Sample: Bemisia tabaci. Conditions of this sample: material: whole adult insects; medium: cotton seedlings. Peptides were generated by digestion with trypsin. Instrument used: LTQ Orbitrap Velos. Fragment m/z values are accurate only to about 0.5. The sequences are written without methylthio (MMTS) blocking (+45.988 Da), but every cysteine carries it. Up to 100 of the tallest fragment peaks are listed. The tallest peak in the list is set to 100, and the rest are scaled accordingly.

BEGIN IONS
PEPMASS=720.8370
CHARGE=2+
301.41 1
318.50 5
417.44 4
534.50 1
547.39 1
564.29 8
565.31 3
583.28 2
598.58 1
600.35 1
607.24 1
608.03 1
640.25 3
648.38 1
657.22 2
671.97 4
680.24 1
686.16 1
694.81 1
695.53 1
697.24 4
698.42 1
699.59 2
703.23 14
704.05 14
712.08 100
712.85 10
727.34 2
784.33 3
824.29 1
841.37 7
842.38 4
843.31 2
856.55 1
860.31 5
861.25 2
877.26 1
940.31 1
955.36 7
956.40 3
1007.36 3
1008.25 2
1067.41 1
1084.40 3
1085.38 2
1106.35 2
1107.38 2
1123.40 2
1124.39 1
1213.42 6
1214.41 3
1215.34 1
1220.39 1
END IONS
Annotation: [(564.29, "y5+"), (565.31, "y5+ isotope"), (640.25, "b6-NH3+"), (697.24, "b7-NH3+"), (698.42, "b7-NH3+ isotope"), (712.08, "parent-H2O++"), (784.33, "y7+"), (841.37, "y8+"), (842.38, "y8+ isotope"), (860.31, "b8-NH3+"), (861.25, "b8-NH3+ isotope"), (955.36, "y9+"), (956.40, "y9+ isotope"), (1007.36, "b9-NH3+"), (1008.25, "b9-NH3+ isotope"), (1084.40, "y10+"), (1085.38, "y10+ isotope"), (1106.35, "b10-NH3+"), (1107.38, "b10-NH3+ isotope"), (1213.42, "y11+"), (1214.41, "y11+ isotope")]
Candidate: QVEENGGYFVNGK, very likely
Mods: none; Theoretical neutral mass: 1439.6681 Da; Error: -6.0 ppm; Cleavages seen: 6 of 12; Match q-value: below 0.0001; Precursor neutral mass: 1439.659 Da; Order not shown by the fragments: Q1-V2, G7-Y8, F9-K13